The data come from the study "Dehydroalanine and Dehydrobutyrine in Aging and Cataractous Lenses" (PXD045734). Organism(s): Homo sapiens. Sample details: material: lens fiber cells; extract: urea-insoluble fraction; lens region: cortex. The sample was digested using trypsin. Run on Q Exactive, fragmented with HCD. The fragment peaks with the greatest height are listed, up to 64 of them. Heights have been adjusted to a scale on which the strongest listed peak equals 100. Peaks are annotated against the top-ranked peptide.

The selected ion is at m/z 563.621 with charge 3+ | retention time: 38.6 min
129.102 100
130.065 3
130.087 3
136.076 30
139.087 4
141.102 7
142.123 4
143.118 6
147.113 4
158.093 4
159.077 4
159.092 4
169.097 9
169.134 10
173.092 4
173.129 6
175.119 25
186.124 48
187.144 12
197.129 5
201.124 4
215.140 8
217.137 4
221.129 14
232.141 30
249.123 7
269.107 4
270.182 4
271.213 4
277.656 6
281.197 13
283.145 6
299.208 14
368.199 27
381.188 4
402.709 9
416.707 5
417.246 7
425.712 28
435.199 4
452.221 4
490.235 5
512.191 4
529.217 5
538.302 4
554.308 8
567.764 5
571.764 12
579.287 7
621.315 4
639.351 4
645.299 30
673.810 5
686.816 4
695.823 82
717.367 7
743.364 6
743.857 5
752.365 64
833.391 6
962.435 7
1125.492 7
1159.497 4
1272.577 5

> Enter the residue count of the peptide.
It has 14 residues.

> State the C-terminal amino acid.
Residue: arginine (R).

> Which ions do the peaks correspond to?
175.119 [y1] | 232.141 [y2] | 579.287 [y5] | 368.199 [y6(2+)] | 425.712 [y7(2+)] | 490.235 [y8(2+)] | 571.764 [y9(2+)] | 645.299 [y10(2+)] | 695.823 [y11(2+)] | 752.365 [y12(2+)] | 186.124 [b2] | 299.208 [b3] | 158.093 [y1-NH3] | 833.391 [y7-NH3] | 416.707 [y7-H2O(2+)] | 962.435 [y8-NH3] | 1125.492 [y9-NH3] | 686.816 [y11-H2O(2+)] | 743.364 [y12-H2O(2+)] | 743.857 [y12-NH3(2+)] | 169.097 [b2-NH3] | 281.197 [b3-H2O] | 141.102 [b3-H2O(2+)] | 271.213 [a3] | 187.144 [internal IT-CO] | 197.129 [internal IT-H2O] | 215.140 [internal IT] | 221.129 [internal TF-CO] | 249.123 [internal TF] | 136.076 [immonium Y]

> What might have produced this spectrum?
GKITFYEDRAFQ[Deamidated]GR [0.98]